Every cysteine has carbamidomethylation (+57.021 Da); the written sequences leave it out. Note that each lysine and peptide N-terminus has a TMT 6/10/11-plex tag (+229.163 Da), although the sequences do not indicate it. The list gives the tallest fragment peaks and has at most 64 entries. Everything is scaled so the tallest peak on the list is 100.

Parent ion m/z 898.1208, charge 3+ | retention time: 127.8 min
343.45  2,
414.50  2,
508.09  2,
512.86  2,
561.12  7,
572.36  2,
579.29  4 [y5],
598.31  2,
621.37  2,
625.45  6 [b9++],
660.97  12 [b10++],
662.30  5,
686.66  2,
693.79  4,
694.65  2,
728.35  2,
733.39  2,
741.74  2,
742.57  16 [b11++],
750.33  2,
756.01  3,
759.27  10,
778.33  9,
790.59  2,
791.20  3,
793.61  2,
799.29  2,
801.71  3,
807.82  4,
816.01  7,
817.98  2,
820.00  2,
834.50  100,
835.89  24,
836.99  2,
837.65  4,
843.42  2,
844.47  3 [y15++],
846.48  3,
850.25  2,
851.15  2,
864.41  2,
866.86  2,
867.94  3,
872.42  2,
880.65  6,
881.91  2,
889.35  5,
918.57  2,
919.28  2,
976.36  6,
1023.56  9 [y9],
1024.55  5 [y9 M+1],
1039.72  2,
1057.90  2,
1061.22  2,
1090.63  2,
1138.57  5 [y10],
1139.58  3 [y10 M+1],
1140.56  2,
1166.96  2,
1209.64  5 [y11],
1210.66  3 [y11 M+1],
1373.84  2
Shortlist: {"VHPLLESDEAYADPALYAFGER": "99%"}
Modified residues: only the fixed ones
Formula: C120[13C]4H183N28[15N]O38
Monoisotopic mass: 2691.3383 Da
Precursor error: +0.8 ppm
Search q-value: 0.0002
Source protein: Uncharacterized protein (PAPYR_7665, A0ABQ8UCE4)
Position in protein: 1198-1219
Taxon: Paratrimastix pyriformis
Neutral mass: 2691.341 Da
Stretches of unproven order: V1-S7, D8-E9, P14-Y17, A18-R22

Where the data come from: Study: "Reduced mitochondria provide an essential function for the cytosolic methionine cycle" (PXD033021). The sample analysed here came from Paratrimastix pyriformis. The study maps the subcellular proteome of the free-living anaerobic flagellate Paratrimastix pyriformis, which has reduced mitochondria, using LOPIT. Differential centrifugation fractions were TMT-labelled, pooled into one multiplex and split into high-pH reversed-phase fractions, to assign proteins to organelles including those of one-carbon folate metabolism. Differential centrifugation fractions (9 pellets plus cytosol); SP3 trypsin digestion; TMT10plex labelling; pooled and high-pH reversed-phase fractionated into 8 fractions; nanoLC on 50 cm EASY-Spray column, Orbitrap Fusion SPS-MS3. Conditions of this sample: material: cells; tmt channels: differential centrifugation subcellular fractions (LOPIT). The peptides come from proteins digested with trypsin. MS instrument: Orbitrap Fusion | fragmentation: CID. Low-resolution MS/MS; allow 0.5 m/z on fragment masses.